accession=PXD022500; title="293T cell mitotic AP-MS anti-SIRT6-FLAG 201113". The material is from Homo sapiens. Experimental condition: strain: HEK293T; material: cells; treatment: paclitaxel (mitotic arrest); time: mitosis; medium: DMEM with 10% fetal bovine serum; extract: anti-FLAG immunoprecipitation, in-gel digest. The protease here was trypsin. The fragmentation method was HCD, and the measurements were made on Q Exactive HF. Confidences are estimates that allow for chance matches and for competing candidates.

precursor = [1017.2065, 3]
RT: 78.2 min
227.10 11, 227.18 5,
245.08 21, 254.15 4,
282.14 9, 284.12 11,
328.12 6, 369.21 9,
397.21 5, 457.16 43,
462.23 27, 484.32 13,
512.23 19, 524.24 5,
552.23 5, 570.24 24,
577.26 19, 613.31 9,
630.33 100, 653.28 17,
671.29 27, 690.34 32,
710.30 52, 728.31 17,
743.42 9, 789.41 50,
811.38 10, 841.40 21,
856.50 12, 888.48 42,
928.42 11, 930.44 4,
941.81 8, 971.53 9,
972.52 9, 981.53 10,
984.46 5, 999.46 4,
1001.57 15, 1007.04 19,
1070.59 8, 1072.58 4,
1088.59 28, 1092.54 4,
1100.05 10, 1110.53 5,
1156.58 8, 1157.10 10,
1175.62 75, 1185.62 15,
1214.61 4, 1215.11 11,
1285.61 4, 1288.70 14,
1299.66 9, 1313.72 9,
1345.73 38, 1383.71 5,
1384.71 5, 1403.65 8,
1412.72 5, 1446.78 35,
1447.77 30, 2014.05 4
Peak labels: {"630.33": "y5", "743.42": "y6", "856.50": "y7", "971.53": "y8", "1070.59": "y9", "1185.62": "y10", "1313.72": "y11", "1100.05": "y19++", "941.81": "y25+++", "227.18": "b2", "613.31": "y5-NH3"}
First choice: LIPEGIDIGEPLTDC(cam)LKDVDLIPPFNR (90%)
Molecular formula: C137H221N33O43S | Precursor error: +4.4 ppm | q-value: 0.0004 | Observed mass: 3048.598 Da